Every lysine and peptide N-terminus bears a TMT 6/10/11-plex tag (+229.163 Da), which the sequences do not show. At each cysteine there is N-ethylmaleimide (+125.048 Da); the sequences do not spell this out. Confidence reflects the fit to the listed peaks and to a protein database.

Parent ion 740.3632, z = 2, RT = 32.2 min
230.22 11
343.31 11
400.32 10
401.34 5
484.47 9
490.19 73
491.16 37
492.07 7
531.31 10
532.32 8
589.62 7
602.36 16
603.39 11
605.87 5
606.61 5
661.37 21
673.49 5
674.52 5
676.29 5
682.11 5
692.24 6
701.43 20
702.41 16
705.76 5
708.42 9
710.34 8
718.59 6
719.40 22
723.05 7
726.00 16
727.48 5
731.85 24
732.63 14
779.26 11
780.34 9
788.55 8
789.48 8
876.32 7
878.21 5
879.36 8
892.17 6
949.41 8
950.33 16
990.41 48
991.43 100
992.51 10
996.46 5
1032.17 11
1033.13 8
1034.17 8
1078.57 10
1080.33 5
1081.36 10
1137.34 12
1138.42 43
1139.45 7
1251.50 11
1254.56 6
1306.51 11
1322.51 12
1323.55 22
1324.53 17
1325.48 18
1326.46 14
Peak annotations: 343.31 [b1], 400.32 [b2], 490.19 [y3], 531.31 [b3], 602.36 [b4], 673.49 [a5], 692.24 [y5], 701.43 [b5], 779.26 [y6], 788.55 [b6], 878.21 [y7], 949.41 [y8], 990.41 [b8], 1080.33 [y9], 1137.34 [y10]
Ranking:
  LGMAVSSDSCR, very high, 99%
Modifications: only the fixed ones
Calculated mass: 1478.7060 Da
Precursor error: +3.9 ppm
Matched intensity: 28%
Bonds covered: 7 of 10
Species: Mus musculus
Precursor neutral mass: 1478.712 Da
Order taken from the database: S7-D8, S9-R11

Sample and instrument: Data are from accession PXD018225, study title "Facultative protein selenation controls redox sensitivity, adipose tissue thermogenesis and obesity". Sample origin: Mus musculus. Digest: trypsin. Acquisition: CID on LTQ Orbitrap Velos. MS2 resolution: low (0.5 m/z tolerance).